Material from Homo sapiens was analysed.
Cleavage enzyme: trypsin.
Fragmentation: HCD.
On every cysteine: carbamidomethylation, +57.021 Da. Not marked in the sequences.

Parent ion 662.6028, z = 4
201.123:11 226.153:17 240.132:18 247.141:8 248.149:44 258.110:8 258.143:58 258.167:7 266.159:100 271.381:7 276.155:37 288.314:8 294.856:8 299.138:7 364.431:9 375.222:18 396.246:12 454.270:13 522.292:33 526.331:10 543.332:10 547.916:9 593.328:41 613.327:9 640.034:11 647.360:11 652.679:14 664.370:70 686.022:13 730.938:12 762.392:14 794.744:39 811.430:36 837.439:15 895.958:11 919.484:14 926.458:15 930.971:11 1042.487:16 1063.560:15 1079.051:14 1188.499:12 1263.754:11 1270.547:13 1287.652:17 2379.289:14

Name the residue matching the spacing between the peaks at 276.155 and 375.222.
The residue mass of valine (V) is 99.068, which matches the gap of 99.067.

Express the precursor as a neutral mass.
Result 2646.382 Da; calc: (m/z − 1.00728) × 4.

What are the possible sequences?
HKPKATKEQLKAVM(+15.99)DDFAAFVEK, firm, 99%

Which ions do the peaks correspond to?
276.155 -> y2 | 375.222 -> y3 | 522.292 -> y4 | 593.328 -> y5 | 664.370 -> y6 | 811.430 -> y7 | 926.458 -> y8 | 1079.051 -> y19^2+ | 762.392 -> y20^3+ | 794.744 -> y21^3+ | 837.439 -> y22^3+ | 266.159 -> b2 | 396.246 -> b7^2+ | 454.270 -> b12^3+ | 1063.560 -> b19^2+ | 258.143 -> y2-H2O | 1270.547 -> y11-NH3 | 248.149 -> b2-H2O | 226.153 -> int(KP) | 247.141 -> int(FV) | 258.110 -> int(EQ) | 526.331 -> int(PKATK)

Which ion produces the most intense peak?
The ion at m/z 266.159 is b2, corresponding to the first 2 residues (HK), charge 1+.